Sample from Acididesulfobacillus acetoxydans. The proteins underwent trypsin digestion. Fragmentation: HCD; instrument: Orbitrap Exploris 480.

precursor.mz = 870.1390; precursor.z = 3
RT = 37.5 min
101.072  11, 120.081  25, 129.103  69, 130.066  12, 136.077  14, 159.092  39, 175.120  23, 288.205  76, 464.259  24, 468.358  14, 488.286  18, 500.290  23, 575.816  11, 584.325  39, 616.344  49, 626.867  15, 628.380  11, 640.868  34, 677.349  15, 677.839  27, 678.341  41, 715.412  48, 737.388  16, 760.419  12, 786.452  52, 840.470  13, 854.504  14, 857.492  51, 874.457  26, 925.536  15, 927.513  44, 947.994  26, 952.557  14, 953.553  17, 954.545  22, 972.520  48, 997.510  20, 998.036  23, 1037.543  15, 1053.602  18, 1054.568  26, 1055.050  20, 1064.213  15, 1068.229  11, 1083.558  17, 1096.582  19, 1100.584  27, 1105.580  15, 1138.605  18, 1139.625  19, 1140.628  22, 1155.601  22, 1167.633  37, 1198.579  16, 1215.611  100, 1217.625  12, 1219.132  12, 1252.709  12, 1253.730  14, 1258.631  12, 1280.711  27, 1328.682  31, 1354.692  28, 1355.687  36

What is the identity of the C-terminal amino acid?
It is arginine (R).

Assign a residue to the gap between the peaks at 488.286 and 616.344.
The separation is 128.058, consistent with glutamine (Q) at residue mass 128.059.

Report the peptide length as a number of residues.
Number of residues: 23.

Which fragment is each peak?
y1 +R = 175.120; y2 +I = 288.205; y4 +EA = 488.286; y5 +Q = 616.344; y6 +V = 715.412; y7 +A = 786.452; y8 +A = 857.492; y9 +D = 972.520; y10 +Q = 1100.584; y11 +D = 1215.611; y12 +I = 1328.682; b4 = 468.358; b7 +QEE = 854.504; b8 +A = 925.536; b9 +Q = 1053.602; b10 +N = 1167.633; b10²⁺ = 584.325; b11 +L = 1280.711; b11²⁺ = 640.868; y8-NH3 = 840.470; y10-NH3 = 1083.558; y11-NH3 = 1198.579; b10-NH3²⁺ = 575.816; imm. Q = 101.072

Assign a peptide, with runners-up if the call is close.
KILIQEEAQNLIDQDAAVQEAIR
Probability: 0.99
Likely co-fragmented peptide: FKDKELDFSRIPAAEFVNTINNPAMKPDIR, charge 4, m/z 869.96; its peaks: y4 = 500.290; y5 = 628.380; y8 = 927.513; y10 = 1155.601